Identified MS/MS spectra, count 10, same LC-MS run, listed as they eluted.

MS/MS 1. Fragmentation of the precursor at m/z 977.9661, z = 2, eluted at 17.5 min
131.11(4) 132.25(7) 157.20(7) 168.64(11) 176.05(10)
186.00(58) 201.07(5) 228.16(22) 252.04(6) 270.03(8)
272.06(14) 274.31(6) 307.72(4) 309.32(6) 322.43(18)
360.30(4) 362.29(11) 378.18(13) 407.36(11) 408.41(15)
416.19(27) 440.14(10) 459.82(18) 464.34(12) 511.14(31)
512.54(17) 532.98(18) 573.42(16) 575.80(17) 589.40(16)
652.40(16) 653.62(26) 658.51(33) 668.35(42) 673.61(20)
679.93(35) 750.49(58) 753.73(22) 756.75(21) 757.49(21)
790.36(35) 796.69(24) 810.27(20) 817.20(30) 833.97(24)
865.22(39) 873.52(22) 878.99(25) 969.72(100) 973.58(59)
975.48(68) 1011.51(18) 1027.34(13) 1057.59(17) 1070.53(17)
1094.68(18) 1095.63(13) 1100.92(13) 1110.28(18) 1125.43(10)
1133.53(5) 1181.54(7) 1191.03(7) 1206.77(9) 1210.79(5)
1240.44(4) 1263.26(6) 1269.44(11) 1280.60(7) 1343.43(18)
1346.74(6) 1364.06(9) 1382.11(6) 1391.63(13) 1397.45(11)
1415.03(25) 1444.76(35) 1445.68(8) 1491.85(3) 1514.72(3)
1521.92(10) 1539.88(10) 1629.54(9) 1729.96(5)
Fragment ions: 157.20 [y1-H2O], 228.16 [b2], 272.06 [y2], 378.18 [b4-H2O], 416.19 [y4], 511.14 [b5], 658.51 [y6], 1206.77 [y12], 1210.79 [b12], 1280.60 [b13-NH3], 1343.43 [y13], 1444.76 [y14], 1445.68 [y14 13C], 1539.88 [b15]
Top hit: RAPADTHSSSAESIEGSPR (prob. 90%)

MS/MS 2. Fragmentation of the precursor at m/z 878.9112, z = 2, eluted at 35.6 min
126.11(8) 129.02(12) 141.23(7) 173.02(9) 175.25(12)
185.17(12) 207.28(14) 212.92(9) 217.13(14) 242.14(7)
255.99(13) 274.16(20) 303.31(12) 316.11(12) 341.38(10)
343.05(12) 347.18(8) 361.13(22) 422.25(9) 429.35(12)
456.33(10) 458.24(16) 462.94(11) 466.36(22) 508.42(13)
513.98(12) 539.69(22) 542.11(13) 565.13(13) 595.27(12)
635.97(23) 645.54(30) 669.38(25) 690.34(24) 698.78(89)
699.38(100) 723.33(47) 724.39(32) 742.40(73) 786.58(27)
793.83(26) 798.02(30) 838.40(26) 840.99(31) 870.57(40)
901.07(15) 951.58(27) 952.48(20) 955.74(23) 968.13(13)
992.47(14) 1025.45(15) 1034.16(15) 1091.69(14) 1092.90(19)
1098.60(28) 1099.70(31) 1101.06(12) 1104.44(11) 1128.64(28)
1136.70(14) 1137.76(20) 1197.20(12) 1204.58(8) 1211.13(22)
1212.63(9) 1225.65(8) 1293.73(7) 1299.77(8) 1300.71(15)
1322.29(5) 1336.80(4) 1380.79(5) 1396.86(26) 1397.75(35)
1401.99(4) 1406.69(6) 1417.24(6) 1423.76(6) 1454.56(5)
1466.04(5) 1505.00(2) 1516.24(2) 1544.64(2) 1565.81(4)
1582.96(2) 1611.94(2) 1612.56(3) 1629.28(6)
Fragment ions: 274.16 [b3], 303.31 [y2], 361.13 [b4], 458.24 [b5], 466.36 [y3], 595.27 [y4], 698.78 [y11++], 723.33 [y5], 742.40 [y12++], 798.02 [y13-H2O++], 838.40 [y6], 951.58 [y7], 952.48 [y7 13C], 1098.60 [y8], 1299.77 [y10], 1396.86 [y11], 1454.56 [b13]
Top hit: GSESPNSFLDQEYRK (prob. 99%)

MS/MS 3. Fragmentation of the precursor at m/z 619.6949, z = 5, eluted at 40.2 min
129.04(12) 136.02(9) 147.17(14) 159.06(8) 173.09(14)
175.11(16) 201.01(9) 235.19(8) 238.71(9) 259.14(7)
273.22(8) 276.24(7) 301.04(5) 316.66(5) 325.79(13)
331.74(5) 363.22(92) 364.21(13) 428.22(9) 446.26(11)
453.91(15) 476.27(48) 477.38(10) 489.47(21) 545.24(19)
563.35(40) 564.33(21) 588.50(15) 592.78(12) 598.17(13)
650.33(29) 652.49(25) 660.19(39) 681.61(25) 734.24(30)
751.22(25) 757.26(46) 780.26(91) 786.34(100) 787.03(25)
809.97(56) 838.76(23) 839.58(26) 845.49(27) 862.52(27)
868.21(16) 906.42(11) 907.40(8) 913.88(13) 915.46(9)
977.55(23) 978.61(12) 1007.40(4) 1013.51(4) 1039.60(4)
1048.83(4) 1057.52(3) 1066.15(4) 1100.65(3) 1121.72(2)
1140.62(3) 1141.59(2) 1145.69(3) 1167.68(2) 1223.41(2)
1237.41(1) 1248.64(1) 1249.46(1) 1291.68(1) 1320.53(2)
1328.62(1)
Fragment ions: 175.11 [y1], 238.71 [y4++], 259.14 [y2-NH3], 273.22 [b5++], 276.24 [y2], 325.79 [y6++], 363.22 [y3], 364.21 [y3 13C], 428.22 [b4-H2O], 446.26 [b4], 453.91 [b8++], 476.27 [y4], 477.38 [y4 13C], 489.47 [b9++], 545.24 [b5], 563.35 [y5], 592.78 [y17+++], 650.33 [y6], 652.49 [b18+++], 660.19 [b6 or b13++], 681.61 [b19+++], 734.24 [b21+++], 780.26 [b15-H2O++ or b15-NH3++], 845.49 [b16++], 906.42 [b8], 907.40 [b8 13C], 913.88 [b17++], 1100.65 [b21++], 1140.62 [y12], 1141.59 [y12 13C]
Top hit: SRSDVDMDAAAEATRLHQSASSSASSLSTR (prob. 99%)

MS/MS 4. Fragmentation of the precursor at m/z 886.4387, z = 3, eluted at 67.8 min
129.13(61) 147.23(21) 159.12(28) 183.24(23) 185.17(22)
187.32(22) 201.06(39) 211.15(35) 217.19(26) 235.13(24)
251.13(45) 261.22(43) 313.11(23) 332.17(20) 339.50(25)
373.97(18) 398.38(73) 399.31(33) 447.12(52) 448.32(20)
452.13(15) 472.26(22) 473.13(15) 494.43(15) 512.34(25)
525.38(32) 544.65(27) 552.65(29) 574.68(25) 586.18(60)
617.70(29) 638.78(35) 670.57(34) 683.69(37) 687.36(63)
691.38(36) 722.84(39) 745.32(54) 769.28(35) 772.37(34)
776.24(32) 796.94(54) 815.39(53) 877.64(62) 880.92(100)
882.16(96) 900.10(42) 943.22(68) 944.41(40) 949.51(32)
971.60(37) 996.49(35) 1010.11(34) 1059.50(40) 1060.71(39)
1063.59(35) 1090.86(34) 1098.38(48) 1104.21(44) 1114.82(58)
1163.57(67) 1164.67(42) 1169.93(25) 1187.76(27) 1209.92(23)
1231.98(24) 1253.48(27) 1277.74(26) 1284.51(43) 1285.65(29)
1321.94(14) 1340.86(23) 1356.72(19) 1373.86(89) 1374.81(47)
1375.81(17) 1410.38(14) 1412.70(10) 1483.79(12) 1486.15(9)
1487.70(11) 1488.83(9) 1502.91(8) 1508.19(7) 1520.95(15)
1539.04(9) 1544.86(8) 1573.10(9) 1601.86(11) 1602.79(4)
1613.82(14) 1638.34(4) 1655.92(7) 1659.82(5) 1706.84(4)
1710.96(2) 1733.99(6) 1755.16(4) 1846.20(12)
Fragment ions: 129.13 [y1-H2O], 147.23 [y1], 159.12 [imm W], 261.22 [y2], 447.12 [y3], 448.32 [y3 13C], 472.26 [b9++], 638.78 [y11++], 687.36 [y12++], 691.38 [b13++], 1163.57 [y10], 1164.67 [y10 13C], 1284.51 [b12], 1285.65 [b12 13C], 1373.86 [y12], 1374.81 [y12 13C], 1487.70 [y13], 1488.83 [y13 13C], 1601.86 [y14], 1602.79 [y14 13C]
Top hit: KAAGQQDLMINNPLSQDEGSLWNK (prob. 90%)

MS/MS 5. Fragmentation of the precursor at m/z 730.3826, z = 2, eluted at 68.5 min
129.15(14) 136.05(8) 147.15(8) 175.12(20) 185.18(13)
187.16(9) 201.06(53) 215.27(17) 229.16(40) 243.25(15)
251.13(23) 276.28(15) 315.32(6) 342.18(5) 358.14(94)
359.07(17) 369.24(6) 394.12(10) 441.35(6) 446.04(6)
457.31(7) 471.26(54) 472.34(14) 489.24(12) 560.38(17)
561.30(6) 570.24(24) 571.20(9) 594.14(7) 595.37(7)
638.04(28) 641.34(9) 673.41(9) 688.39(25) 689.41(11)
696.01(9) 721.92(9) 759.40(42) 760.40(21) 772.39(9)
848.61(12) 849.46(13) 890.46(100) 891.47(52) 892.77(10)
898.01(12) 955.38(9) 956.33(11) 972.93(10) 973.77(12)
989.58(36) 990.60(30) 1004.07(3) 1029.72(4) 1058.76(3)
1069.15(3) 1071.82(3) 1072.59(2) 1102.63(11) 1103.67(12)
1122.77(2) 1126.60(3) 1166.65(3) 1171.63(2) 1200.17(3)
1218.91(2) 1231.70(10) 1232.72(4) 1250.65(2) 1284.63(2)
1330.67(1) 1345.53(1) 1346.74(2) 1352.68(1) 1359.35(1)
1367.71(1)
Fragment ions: 175.12 [y1], 201.06 [a2], 229.16 [b2], 276.28 [y2], 358.14 [b3], 359.07 [b3 13C], 471.26 [b4], 472.34 [b4 13C], 489.24 [y4], 560.38 [y5], 561.30 [y5 13C], 570.24 [b5], 571.20 [b5 13C], 688.39 [y6], 689.41 [y6 13C], 759.40 [y7], 760.40 [y7 13C], 772.39 [b7], 890.46 [y8], 891.47 [y8 13C], 989.58 [y9], 1102.63 [y10], 1166.65 [b11-H2O], 1231.70 [y11], 1232.72 [y11 13C]
Top hit: DIELVMAQANVTR (prob. 99%)

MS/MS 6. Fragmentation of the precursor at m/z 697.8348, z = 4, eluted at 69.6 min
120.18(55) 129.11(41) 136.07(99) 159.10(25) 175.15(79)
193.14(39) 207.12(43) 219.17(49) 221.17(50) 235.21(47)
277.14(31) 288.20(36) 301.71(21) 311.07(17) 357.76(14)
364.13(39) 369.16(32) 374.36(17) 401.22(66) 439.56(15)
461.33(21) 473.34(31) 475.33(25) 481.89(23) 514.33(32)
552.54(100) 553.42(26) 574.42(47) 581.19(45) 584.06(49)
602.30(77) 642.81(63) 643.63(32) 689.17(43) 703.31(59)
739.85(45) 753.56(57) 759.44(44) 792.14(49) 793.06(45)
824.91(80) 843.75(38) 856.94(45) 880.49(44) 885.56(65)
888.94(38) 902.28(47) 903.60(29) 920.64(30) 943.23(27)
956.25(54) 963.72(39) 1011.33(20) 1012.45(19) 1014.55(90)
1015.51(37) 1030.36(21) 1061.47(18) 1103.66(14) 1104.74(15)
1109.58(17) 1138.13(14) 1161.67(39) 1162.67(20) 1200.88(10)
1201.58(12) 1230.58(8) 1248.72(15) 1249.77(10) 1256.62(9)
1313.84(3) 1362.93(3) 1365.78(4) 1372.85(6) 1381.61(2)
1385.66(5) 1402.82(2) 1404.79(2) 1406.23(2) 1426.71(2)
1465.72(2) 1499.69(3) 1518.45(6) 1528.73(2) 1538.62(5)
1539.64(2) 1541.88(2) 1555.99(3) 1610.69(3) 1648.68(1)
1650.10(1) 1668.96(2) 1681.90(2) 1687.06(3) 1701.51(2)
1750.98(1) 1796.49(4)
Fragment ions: 120.18 [imm F], 136.07 [imm Y], 159.10 [imm W], 175.15 [y1], 193.14 [a2], 221.17 [b2], 301.71 [y5++], 473.34 [y4], 475.33 [y8++], 552.54 [y10++], 602.30 [y5], 703.31 [y12++], 753.56 [y19+++], 843.75 [b13++], 856.94 [y21+++], 888.94 [y15++], 920.64 [b15++], 956.25 [b16++], 1061.47 [y18++], 1103.66 [y10], 1109.58 [b9], 1256.62 [b10], 1404.79 [y12], 1499.69 [b12]
Top hit: GYYFHTENPFKDWPGAFEEGLKR (prob. 99%)

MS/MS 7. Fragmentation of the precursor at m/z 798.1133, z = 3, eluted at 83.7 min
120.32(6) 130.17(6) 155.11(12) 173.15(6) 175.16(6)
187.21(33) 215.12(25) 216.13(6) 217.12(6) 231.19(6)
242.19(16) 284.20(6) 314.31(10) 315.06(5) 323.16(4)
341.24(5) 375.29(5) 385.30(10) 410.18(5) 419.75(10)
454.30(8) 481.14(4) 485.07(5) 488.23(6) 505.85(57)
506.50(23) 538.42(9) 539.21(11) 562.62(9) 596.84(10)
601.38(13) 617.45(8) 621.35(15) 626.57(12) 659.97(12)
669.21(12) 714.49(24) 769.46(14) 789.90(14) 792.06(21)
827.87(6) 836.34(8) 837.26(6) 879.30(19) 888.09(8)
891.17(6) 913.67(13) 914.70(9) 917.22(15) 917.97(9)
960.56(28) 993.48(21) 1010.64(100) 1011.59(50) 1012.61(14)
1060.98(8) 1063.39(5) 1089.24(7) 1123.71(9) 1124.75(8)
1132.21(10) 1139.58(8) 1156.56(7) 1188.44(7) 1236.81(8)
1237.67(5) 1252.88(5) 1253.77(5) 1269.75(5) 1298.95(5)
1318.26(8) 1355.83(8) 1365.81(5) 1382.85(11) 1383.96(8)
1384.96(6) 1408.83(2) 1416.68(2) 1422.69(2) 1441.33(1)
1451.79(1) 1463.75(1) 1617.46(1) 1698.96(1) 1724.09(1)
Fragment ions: 175.16 [y1], 375.29 [y3], 385.30 [y7++], 410.18 [b5-NH3], 488.23 [y4], 539.21 [b6-NH3], 562.62 [y11++], 601.38 [y5], 626.57 [b12-H2O++], 669.21 [b7], 769.46 [y7], 913.67 [y9], 914.70 [y9 13C], 993.48 [y10-NH3], 1010.64 [y10], 1011.59 [y10 13C], 1060.98 [y20++], 1089.24 [y21++], 1123.71 [y11], 1124.75 [y11 13C], 1139.58 [b11-NH3], 1156.56 [b11], 1236.81 [y12], 1237.67 [y12 13C], 1269.75 [b12], 1382.85 [b13], 1724.09 [y16]
Top hit: QSGPGELPDKFIIPGSPAIISIR (prob. 99%)

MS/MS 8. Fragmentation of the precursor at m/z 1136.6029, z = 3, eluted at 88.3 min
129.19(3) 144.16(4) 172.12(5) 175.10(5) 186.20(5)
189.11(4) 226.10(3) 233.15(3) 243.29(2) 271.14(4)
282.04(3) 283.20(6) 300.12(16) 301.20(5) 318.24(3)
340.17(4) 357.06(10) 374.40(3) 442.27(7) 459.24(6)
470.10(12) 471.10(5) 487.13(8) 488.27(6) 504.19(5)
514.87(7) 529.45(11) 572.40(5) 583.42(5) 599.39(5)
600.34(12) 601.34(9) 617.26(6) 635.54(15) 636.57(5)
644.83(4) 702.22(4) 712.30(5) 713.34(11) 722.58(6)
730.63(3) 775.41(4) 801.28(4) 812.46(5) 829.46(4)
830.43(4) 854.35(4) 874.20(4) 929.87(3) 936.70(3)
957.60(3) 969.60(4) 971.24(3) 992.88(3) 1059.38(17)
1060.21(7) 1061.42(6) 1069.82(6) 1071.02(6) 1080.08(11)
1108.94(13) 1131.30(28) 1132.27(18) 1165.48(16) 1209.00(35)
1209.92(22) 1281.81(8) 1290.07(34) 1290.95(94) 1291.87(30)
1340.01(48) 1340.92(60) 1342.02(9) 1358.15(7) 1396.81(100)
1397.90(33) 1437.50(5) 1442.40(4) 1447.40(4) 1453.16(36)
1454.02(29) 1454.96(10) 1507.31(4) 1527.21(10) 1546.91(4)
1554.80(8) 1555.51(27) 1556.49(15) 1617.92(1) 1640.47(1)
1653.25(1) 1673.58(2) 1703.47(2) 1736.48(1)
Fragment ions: 144.16 [a2], 172.12 [b2], 175.10 [y1], 283.20 [b3-NH3], 300.12 [b3], 340.17 [b4-NH3], 357.06 [b4], 504.19 [b5], 514.87 [y8++], 529.45 [y4], 599.39 [b6-H2O], 600.34 [b6-NH3], 617.26 [b6], 635.54 [y10++], 713.34 [b7-NH3], 730.63 [b7], 812.46 [b8-NH3], 829.46 [b8], 874.20 [y14++], 1059.38 [y17++], 1080.08 [y27+++], 1108.94 [y18++], 1165.48 [y19++], 1209.00 [y20++], 1290.07 [y21++], 1340.01 [y22++], 1453.16 [y24++]
Top hit: NGQGFILVYSLVNQQSFQDIKPMRDQIIR (prob. 99%)

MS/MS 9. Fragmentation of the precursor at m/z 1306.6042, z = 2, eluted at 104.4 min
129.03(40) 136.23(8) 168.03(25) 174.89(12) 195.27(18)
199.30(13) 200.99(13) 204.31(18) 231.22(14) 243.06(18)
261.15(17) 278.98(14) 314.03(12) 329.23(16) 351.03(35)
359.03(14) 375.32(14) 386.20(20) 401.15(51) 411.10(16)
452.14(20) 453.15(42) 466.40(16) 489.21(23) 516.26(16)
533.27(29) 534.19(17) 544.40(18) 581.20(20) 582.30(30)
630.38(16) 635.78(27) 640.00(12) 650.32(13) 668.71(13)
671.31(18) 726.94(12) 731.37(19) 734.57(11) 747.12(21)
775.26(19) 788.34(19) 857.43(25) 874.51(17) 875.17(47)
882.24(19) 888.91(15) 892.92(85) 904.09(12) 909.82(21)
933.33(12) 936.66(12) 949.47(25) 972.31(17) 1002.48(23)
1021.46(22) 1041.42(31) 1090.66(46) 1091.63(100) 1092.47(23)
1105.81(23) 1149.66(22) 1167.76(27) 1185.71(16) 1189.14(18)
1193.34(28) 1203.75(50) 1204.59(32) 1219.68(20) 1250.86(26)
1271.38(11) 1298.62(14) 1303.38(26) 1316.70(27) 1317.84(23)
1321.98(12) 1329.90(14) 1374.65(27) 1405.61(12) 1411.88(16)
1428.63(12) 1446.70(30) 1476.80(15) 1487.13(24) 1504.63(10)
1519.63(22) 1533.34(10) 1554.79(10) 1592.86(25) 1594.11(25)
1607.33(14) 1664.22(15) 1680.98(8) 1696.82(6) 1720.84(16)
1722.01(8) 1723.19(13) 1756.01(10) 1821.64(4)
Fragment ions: 129.03 [y1-H2O], 136.23 [imm Y], 204.31 [y2], 314.03 [b3-H2O], 351.03 [y3], 401.15 [b4-H2O], 452.14 [y4], 516.26 [b5-NH3], 533.27 [b5], 581.20 [y5], 630.38 [b6], 775.26 [b7-H2O], 874.51 [b8-H2O], 1002.48 [b9-H2O], 1090.66 [y10], 1149.66 [b10-H2O], 1167.76 [b10], 1185.71 [y11-H2O], 1203.75 [y11], 1204.59 [y11 13C], 1316.70 [y12], 1317.84 [y12 13C], 1504.63 [b13-H2O], 1592.86 [y14], 1680.98 [b15], 1720.84 [y15], 1722.01 [y15 13C]
Top hit: EDSSNPYVQFEILGTTYSETFGK (prob. 99%)

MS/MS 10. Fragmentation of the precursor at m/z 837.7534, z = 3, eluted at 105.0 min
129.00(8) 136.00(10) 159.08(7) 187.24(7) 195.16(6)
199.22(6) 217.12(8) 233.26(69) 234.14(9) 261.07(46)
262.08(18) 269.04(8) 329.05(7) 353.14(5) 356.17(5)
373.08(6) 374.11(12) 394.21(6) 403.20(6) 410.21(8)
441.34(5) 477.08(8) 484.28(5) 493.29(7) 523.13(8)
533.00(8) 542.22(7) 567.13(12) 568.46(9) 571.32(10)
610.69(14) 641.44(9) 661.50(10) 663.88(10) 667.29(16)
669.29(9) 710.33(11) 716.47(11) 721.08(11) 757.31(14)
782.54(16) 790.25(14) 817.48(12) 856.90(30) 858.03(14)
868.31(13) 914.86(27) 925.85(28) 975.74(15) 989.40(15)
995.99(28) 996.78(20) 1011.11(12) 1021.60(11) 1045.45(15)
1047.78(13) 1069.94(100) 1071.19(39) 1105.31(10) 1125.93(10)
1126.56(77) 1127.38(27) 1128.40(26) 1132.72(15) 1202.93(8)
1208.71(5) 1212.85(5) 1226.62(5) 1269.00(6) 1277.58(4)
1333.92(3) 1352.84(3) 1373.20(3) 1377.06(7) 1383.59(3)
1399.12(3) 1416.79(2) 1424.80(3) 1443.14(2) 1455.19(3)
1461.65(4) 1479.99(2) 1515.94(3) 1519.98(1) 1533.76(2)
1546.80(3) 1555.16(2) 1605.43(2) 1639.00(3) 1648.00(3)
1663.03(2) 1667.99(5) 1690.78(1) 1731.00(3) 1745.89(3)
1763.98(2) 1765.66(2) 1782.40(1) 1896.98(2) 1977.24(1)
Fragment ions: 136.00 [imm Y], 233.26 [a2], 261.07 [b2], 356.17 [b3-H2O], 374.11 [b3], 493.29 [a4], 667.29 [y11++], 856.90 [y14++], 868.31 [b7-H2O], 914.86 [y15++], 1069.94 [y17++], 1105.31 [y9], 1125.93 [b18++ or y18++]
Top hit: FIIFYDSEYDIRGIQEFLDK (prob. 90%)

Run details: Derived from Mus musculus. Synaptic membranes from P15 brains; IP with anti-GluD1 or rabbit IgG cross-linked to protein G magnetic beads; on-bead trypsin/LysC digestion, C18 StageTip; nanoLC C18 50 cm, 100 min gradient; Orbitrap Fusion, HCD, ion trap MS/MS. Conditions of this sample: strain: Swiss; material: brain synaptic membrane fraction; time: postnatal day 15; extract: immunoprecipitation, on-bead tryptic digest. The proteins had been digested by trypsin. Instrument and fragmentation method: Orbitrap Fusion Lumos, HCD. Fragments were measured at unit resolution, so match them within 0.5 m/z.